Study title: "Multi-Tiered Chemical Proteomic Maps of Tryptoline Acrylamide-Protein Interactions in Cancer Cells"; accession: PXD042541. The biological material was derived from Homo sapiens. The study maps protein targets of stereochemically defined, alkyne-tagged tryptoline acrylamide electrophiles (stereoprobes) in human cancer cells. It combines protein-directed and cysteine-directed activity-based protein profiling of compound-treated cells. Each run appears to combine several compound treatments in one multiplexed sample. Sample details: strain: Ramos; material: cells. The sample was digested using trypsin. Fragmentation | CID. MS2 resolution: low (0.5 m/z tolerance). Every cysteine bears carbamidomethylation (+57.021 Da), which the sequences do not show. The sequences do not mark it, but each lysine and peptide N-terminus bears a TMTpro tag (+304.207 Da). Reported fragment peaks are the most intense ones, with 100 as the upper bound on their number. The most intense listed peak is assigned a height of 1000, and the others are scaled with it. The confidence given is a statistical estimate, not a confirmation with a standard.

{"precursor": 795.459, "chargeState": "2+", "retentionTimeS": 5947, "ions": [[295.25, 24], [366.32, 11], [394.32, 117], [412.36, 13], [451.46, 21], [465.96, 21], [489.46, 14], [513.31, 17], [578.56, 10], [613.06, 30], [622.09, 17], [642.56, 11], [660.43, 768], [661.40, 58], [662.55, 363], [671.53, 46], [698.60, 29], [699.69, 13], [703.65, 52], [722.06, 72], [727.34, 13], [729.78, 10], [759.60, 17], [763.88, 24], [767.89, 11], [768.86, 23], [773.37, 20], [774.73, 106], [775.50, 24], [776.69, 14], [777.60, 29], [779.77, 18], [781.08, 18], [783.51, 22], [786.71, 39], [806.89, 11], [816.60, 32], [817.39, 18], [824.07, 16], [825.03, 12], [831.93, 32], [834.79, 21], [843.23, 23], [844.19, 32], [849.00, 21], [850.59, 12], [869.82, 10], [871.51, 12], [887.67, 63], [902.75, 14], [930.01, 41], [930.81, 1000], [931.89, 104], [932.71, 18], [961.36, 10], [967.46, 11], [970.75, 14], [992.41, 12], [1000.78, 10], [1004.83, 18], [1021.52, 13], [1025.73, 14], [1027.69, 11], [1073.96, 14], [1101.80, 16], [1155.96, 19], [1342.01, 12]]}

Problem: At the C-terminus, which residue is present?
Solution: Glutamate (E).

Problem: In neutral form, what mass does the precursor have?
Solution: It is 1588.903 Da, since (m/z − 1.00728) × 2 gives that value.

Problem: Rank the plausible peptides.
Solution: AITIAGVPQSVTE [confident]

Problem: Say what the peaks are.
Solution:
930.81 b7
660.43 y6
774.73 b5
931.89 b7 isotope
887.67 y9
661.40 y6 isotope
703.65 b4
786.71 precursor-H2O²⁺
816.60 y8

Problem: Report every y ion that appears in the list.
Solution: y6, y8 and y9.

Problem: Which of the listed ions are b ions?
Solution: b4, b5 and b7.

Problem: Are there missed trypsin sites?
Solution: Zero missed sites.